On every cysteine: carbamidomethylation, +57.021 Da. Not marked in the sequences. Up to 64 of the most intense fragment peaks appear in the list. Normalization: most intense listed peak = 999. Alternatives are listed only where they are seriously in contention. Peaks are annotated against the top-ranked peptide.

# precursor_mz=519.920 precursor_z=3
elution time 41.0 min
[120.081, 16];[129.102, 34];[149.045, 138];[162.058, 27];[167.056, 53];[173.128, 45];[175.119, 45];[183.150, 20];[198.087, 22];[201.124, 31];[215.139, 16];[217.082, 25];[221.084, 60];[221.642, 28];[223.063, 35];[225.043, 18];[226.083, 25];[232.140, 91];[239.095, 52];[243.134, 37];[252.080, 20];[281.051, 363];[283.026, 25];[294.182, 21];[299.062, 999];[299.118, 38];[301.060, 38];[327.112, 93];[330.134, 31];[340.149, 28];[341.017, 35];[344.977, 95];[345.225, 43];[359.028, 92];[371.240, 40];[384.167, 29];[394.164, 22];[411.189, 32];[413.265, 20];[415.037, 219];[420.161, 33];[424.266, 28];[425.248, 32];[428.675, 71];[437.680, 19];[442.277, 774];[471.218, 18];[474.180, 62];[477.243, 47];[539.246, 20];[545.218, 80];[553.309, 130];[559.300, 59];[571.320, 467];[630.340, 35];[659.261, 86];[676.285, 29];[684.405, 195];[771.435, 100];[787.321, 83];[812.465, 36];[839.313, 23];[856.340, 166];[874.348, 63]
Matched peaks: {"175.119": "y1", "232.140": "y2", "345.225": "y3", "442.277": "y4", "221.642": "y4^2", "571.320": "y5", "684.405": "y6", "771.435": "y7", "327.112": "b2", "474.180": "b3", "545.218": "b4", "659.261": "b5", "330.134": "b5^2", "787.321": "b6", "394.164": "b6^2", "874.348": "b7", "437.680": "b7^2", "424.266": "y4-H2O", "425.248": "y4-NH3", "553.309": "y5-H2O", "856.340": "b7-H2O", "428.675": "b7-H2O^2", "162.058": "a1", "299.118": "a2", "173.128": "internal SI-CO", "201.124": "internal SI", "215.139": "internal IE-CO", "243.134": "internal IE", "120.081": "immonium F"}
ID: [Acetyl]-M[Oxidation]HFANQSIEPLGR
How sure: near certain, 99%
Chemical formula: C67H104N20O21S
Monoisotopic mass: 1556.7406 Da
Share of listed intensity explained: 51%
Taxon: Homo sapiens
Precursor neutral mass: 1556.738 Da
Order not fixed by the main ion series: M1-H2

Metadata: Organism(s): Homo sapiens. The digest was prepared with trypsin. The data were collected using HCD fragmentation.